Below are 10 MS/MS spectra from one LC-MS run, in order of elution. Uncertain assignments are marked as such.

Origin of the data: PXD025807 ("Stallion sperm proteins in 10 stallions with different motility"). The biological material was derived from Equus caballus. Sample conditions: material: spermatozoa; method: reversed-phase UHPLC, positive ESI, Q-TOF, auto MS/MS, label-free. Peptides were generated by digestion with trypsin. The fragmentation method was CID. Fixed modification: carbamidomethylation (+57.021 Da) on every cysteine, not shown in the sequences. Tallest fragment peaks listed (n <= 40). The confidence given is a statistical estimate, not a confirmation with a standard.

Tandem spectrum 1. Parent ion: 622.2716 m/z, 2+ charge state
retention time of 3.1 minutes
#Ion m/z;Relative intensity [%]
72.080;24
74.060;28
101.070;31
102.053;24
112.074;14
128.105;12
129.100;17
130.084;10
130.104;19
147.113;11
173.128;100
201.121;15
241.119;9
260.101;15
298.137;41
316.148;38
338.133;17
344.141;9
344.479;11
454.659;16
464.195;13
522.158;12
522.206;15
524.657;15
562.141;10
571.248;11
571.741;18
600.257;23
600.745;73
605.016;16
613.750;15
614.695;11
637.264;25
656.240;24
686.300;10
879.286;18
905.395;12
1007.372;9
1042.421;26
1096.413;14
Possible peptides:
- KATEDEGSEQK + a sodium ion in place of a proton (+21.982 Da) (site open) (tentative, 40%)
- another sequence or form (tentative, 60%)
Matched peaks:
74.060 imm. T
101.070 imm. Q
130.084 y1-NH3
147.113 y1
613.750 prec-NH3²⁺

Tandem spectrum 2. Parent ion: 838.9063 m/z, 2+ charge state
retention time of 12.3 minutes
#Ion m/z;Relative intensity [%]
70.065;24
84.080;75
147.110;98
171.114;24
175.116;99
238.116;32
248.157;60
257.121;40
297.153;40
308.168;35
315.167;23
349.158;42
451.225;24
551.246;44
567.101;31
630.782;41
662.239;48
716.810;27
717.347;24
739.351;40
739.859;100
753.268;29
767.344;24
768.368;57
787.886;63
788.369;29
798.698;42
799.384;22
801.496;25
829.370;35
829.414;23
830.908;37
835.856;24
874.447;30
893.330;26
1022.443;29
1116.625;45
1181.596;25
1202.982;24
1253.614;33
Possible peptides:
- TPGPAAYQ[+0.9840]QTDAQVTK (speculative, 15%)
- TPGPAAYQQ[+0.9840]TDAQVTK (speculative, 10%)
- TPGPAAYQQTDAQ[+0.9840]VTK (speculative, 10%)
- another sequence or form (fair, 65%)
Matched peaks for the first candidate:
70.065 imm. P
84.080 imm. K-NH3
147.110 y1
171.114 a2
238.116 b3-H2O
248.157 y2
297.153 internal GPAA
739.859 y14²⁺
1253.614 y11

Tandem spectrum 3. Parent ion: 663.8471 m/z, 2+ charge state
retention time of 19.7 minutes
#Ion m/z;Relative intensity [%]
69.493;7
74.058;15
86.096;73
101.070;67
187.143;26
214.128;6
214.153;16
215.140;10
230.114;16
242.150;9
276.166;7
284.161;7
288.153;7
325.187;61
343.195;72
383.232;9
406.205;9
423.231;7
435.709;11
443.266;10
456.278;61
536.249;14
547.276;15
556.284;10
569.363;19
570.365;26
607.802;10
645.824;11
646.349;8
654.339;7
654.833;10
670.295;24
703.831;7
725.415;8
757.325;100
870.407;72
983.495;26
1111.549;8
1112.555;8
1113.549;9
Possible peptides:
- AASLLHADDEKR at M+1 (speculative, 25%)
- another sequence or form (fair, 75%)
Matched peaks:
86.096 imm. L/I
230.114 b3
325.187 b4-H2O
343.195 b4
435.709 y7²⁺
456.278 b5
547.276 y4
654.339 prec-H2O²⁺
654.833 prec-NH3²⁺
870.407 y7
983.495 y8

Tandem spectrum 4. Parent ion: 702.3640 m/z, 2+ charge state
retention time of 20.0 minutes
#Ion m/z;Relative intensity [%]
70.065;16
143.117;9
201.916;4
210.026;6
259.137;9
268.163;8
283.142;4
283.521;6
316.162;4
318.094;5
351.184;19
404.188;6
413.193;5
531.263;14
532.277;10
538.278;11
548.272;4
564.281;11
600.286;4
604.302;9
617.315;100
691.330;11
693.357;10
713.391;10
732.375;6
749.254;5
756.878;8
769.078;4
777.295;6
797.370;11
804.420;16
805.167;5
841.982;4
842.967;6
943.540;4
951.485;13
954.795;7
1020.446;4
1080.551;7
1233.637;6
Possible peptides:
- VAPGQFLSTVGN[+0.9840]GR (good, 85%)
- another sequence or form (speculative, 15%)
Matched peaks:
70.065 imm. P
143.117 a2
268.163 b3
404.188 y4
531.263 y10-H2O²⁺
604.302 y6
617.315 y12²⁺
691.330 y7
693.357 prec-H2O²⁺
713.391 b7
804.420 y8
951.485 y9
1233.637 y12

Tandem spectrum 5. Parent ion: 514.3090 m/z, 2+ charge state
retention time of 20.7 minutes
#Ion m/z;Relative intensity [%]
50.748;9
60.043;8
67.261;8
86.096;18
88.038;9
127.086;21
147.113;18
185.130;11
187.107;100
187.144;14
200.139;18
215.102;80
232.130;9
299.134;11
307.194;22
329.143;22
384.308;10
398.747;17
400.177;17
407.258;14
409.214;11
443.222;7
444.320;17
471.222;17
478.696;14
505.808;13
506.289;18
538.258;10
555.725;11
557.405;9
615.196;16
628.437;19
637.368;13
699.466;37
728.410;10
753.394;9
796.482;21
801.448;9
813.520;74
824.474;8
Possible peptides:
- DVNAAIALIK (fair, 75%)
- another sequence or form (speculative, 25%)
Matched peaks:
86.096 imm. L/I
147.113 y1
185.130 internal AI
187.107 a2
215.102 b2
329.143 b3
398.747 y8-NH3²⁺
400.177 b4
407.258 y8²⁺
443.222 a5
444.320 y4
471.222 b5
505.808 prec-NH3²⁺
557.405 y5
628.437 y6
699.466 y7
796.482 y8-NH3
813.520 y8

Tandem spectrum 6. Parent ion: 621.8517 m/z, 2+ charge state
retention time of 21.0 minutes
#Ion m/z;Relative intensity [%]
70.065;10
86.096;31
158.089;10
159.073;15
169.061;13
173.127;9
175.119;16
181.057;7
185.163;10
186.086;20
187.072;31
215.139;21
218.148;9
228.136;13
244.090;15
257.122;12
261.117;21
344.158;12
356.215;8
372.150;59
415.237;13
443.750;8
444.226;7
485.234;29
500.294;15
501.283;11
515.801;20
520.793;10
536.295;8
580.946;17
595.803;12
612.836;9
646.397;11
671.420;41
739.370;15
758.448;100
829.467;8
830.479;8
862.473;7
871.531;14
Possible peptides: no reliable match

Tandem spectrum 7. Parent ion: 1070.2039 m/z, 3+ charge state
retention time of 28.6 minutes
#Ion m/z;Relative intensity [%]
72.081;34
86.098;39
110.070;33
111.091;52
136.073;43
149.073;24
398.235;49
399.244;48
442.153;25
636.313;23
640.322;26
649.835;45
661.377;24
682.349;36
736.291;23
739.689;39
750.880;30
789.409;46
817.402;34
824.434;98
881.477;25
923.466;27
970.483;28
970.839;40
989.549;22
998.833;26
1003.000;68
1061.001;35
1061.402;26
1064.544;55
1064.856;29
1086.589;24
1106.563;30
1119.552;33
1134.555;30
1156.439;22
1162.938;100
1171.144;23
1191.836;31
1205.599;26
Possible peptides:
- EGIHAQQKEPMIGVN[+0.9840]QELAYFYPELFR (speculative, 35%)
- EGIHAQQKEPMIGVNQELAYFYPELFR at M+1 (speculative, 25%)
- EGIHAQQ[+0.9840]KEPMIGVNQELAYFYPELFR (speculative, 10%)
- another sequence or form (speculative, 30%)
Matched peaks for the first candidate:
72.081 imm. V
86.098 imm. L/I
110.070 imm. H
136.073 imm. Y
636.313 b6
661.377 y5
750.880 b14-H2O²⁺
817.402 b15²⁺
824.434 y6
970.483 y24³⁺
1119.552 b20²⁺
1134.555 y8
1205.599 y9

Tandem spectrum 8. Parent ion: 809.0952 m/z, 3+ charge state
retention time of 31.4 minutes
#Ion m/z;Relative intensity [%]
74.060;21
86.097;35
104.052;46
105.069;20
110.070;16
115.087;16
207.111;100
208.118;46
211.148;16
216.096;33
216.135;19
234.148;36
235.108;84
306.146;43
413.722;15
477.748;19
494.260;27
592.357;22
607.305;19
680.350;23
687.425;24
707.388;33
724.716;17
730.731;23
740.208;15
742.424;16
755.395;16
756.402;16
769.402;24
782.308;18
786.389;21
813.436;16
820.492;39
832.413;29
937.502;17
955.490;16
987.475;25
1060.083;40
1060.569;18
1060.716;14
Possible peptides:
- SFAPILPHLAEEVFQ[+0.9840]HIPYSK at M+1 (speculative, 20%)
- SFAPILPHLAEEVFQHIPYSK at M+2 (speculative, 15%)
- another sequence or form (fair, 65%)
Matched peaks for the first candidate:
74.060 y1²⁺
86.097 imm. L/I
110.070 imm. H
207.111 a2
216.135 y2-H2O
234.148 y2
235.108 b2
306.146 b3
494.260 y4
730.731 y19³⁺
832.413 b15-NH3²⁺
1060.083 y18²⁺

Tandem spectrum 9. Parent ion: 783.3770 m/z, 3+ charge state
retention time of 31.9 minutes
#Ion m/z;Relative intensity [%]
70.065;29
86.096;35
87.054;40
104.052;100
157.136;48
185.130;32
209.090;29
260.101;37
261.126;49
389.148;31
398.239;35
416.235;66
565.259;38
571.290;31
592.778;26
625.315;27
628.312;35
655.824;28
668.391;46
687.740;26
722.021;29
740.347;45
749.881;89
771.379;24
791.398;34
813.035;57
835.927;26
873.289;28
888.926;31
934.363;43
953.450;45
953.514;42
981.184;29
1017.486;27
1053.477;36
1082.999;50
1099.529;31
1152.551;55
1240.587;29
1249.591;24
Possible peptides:
- LAMQEFMILPVGAANFSEAMR, carrying a sodium ion in place of a proton (+21.982 Da) at an undetermined site (tentative, 40%)
- another sequence or form (tentative, 60%)
Matched peaks:
70.065 imm. P
86.096 imm. L/I
104.052 imm. M
157.136 a2
185.130 b2
625.315 y12²⁺
740.347 y6
1053.477 y10
1099.529 b9
1152.551 y11
1249.591 y12

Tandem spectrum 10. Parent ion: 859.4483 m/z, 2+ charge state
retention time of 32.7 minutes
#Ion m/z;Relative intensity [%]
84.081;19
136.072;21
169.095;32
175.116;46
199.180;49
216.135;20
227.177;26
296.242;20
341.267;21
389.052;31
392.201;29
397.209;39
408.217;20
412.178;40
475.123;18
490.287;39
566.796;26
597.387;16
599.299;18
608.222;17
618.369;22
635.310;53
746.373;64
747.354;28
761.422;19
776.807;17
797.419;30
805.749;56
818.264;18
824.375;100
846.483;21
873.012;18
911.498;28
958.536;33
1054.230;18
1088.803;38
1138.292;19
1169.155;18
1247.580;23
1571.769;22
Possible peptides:
- ILLMFLDICTELSK, carrying a sodium ion in place of a proton (+21.982 Da) at an undetermined site (speculative, 35%)
- another sequence or form (fair, 65%)
Matched peaks:
84.081 imm. K-NH3
199.180 a2
216.135 y2-H2O
227.177 b2
392.201 internal LMF
599.299 y5
618.369 b5
746.373 y12²⁺
846.483 b7
1247.580 y10
1571.769 b13